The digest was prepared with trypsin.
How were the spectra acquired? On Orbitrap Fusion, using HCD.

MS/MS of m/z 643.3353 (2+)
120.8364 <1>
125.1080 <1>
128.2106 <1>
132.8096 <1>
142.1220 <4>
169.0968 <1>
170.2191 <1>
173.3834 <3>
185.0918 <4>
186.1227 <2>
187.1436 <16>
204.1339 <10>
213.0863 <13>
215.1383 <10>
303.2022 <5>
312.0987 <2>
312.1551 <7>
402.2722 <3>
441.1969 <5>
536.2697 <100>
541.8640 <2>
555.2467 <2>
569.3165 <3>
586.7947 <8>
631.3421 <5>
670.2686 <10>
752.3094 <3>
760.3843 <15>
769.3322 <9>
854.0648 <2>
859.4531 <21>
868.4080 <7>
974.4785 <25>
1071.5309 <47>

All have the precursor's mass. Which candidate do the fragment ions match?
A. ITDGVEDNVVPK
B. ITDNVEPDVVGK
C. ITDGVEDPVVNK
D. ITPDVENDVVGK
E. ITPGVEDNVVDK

Pick D, ITPDVENDVVGK. The b and y ion matches total 4 for A, 7 for B, 4 for C, 11 for D and 5 for E.

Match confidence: 99%
Peak assignments: y10++ 536.2697 | y10 1071.5309 | y9 974.4785 | y8 859.4531 | a2 187.1436 | y7 760.3843 | internal PD 213.0863 | b2 215.1383 | internal PDVEND 670.2686 | y2 204.1339 | y11++ 586.7947 | internal PDV 312.1551 | y6 631.3421 | y3 303.2022 | internal PDVE 441.1969 | internal PD-CO 185.0918 | y4 402.2722 | y2-H2O 186.1227